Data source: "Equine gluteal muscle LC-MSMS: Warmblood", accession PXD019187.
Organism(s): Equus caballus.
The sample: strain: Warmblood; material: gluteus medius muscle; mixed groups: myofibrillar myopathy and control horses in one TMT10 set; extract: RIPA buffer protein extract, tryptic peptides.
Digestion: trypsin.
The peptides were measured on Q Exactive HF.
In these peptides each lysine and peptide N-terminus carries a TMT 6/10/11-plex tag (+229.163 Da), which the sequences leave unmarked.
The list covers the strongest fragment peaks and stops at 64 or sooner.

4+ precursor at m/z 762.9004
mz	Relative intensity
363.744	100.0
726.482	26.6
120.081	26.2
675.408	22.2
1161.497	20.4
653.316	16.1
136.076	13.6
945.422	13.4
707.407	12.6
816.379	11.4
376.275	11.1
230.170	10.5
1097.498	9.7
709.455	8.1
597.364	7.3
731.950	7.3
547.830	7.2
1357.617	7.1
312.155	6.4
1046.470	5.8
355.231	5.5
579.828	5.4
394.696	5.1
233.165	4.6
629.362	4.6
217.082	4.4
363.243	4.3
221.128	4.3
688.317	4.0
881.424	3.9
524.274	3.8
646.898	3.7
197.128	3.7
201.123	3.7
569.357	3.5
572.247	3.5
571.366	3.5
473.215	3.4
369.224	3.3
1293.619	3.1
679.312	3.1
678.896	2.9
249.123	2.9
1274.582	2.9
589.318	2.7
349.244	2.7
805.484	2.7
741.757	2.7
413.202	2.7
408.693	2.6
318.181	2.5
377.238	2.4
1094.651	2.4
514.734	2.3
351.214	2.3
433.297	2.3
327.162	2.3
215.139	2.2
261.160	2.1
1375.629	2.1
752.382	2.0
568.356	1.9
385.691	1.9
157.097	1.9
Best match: FM[Oxidation]EYETDLTFIGVVGM[Oxidation]LDPPRK [99%]
PTMs: oxidation on M2 and oxidation on M16
Molecular formula: C133[13C]8H220N28[15N]2O40S2
Theoretical neutral mass: 3047.5754 Da
Precursor error: -0.9 ppm
Source protein: Calcium-transporting ATPase (ATP2A1, A0A5F5PZQ9)
Residues: 583-604
Species: Equus caballus
Measured neutral mass: 3047.572 Da
Stretches of unproven order: F10-I11, G15-D18, P19-R21
Assigned peaks: 120.081 [F immonium]; 136.076 [Y immonium]; 157.097 [int(GV)]; 197.128 [int(LT-H2O)]; 215.139 [int(LT)]; 217.082 [int(TD)]; 221.128 [int(TF-CO)]; 230.170 [tag ion]; 233.165 [int(FI-CO)]; 249.123 [int(TF)]; 261.160 [int(FI)]; 318.181 [int(FIG)]; 349.244 [a1]; 351.214 [int(PPR)]; 355.231 [y4-NH3++]; 363.744 [y4++]; 376.275 [y1]; 377.238 [b1]; 524.274 [b2]; 547.830 [y8-CH4SO++]; 579.828 [y8++]; 589.318 [b3-CH4SO]; 597.364 [y9-CH4SO++]; 629.362 [y9++]; 646.898 [y10-CH4SO++]; 653.316 [b3]; 675.408 [y11-CH4SO++]; 678.896 [y10++]; 707.407 [y11++]; 709.455 [y4-NH3]; 726.482 [y4]; 752.382 [b4-CH4SO]; 816.379 [b4]; 881.424 [b5-CH4SO]; 945.422 [b5]; 1046.470 [b6]; 1094.651 [y8-CH4SO]; 1097.498 [b7-CH4SO]; 1161.497 [b7]; 1274.582 [b8]; 1357.617 [b9-H2O]; 1375.629 [b9]